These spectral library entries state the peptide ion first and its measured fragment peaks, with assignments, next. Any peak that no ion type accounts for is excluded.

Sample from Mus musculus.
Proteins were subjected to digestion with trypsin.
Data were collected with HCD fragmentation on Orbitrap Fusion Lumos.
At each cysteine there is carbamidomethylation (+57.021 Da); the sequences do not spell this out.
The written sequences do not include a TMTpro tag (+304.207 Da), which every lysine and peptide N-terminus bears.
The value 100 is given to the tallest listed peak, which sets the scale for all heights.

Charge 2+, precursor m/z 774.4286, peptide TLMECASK
305.2144  86 [whole tag],
406.2621  96 [b1],
451.3211  89 [y1],
491.3510  24 [a2],
519.3470  100 [b2],
538.3523  63 [y2],
609.3900  64 [y3],
650.3887  37 [b3],
769.4243  84 [y4],
779.4297  83 [b4],
898.4615  53 [y5],
911.4655  32 [a5],
939.4622  72 [b5],
1010.5025  36 [b6],
1029.4988  61 [y6],
1097.5250  47 [b7],
1142.5879  31 [y7]
Certainty: secure

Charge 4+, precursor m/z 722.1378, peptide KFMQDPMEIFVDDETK
120.0809  34 [Imm-F],
305.2147  12 [whole tag],
358.1443  12 [int PME],
451.3208  59 [y1],
552.3688  40 [y2],
572.3454  12 [b4^2],
629.8600  76 [b5^2],
678.3861  6 [b6^2],
678.8886  7 [b6^2 isotope],
681.4058  9 [y3],
743.9081  17 [b7^2],
744.4105  21 [b7^2 isotope],
796.4341  10 [y4],
808.4291  52 [b8^2],
808.9297  100 [b8^2 isotope],
864.9720  16 [b9^2],
893.4562  6 [y5-H2O],
911.4659  16 [y5],
992.5309  6 [y6-H2O]
Certainty: secure

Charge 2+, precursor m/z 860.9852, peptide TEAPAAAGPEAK
305.2148  41 [whole tag],
406.2623  39 [b1],
451.3201  63 [y1],
522.3585  46 [y2],
535.3062  80 [b2],
578.3503  25 [a3],
606.3434  100 [b3],
746.4419  20 [a5],
748.4540  69 [y4],
774.4346  35 [b5],
805.4775  85 [y5],
817.4764  17 [a6],
845.4693  45 [b6],
876.5104  52 [y6],
916.5082  38 [b7],
947.5483  24 [y7],
973.5278  33 [b8],
1115.6354  70 [y9],
1315.7256  15 [y11]
Certainty: probable